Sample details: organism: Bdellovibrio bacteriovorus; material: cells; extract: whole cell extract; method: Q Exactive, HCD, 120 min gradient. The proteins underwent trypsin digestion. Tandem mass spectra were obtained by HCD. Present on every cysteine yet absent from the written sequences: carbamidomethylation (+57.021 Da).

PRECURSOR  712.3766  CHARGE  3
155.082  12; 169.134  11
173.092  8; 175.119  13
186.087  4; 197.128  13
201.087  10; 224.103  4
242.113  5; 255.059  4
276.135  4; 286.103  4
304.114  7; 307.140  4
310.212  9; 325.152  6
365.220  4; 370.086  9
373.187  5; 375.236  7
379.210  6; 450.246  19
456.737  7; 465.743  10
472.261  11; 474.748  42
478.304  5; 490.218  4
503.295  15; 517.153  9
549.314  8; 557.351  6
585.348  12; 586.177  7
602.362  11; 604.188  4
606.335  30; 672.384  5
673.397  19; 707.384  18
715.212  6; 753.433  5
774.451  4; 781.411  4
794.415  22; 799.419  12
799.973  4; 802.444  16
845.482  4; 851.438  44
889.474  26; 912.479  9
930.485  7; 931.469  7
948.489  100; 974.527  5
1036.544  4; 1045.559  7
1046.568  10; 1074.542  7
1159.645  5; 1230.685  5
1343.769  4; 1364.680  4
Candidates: {"AGFPVLSVTSDLPGSTGVAGFR": "almost certain, 99%"}
Elemental formula: C96H151N25O30 | Calculated mass: 2134.1059 Da | Precursor mass error: +1.0 ppm | Share of listed intensity explained: 59% | From protein: Transketolase (B9G79_02120, A0A1Z3N4N1) | Location: 366-387 | Observed mass: 2134.108 Da | Order not shown by the fragments: A1-F3, L6-V8, T9-D11, G20-F21
Matched peaks:
- 155.082: internal PG
- 169.134: internal PV-CO
- 175.119: y1
- 197.128: internal PV
- 224.103: internal PGS-H2O
- 242.113: internal PGS
- 276.135: b3
- 286.103: internal TSD-H2O
- 304.114: internal TSD
- 310.212: internal PVL
- 373.187: b4
- 379.210: y3
- 450.246: y4
- 465.743: y10-H2O(2+)
- 472.261: b5
- 474.748: y10(2+)
- 549.314: y5
- 606.335: y6
- 707.384: y7
- 753.433: b8-H2O
- 794.415: y8
- 851.438: y9
- 931.469: y10-NH3
- 948.489: y10
- 1074.542: b11
- 1364.680: y14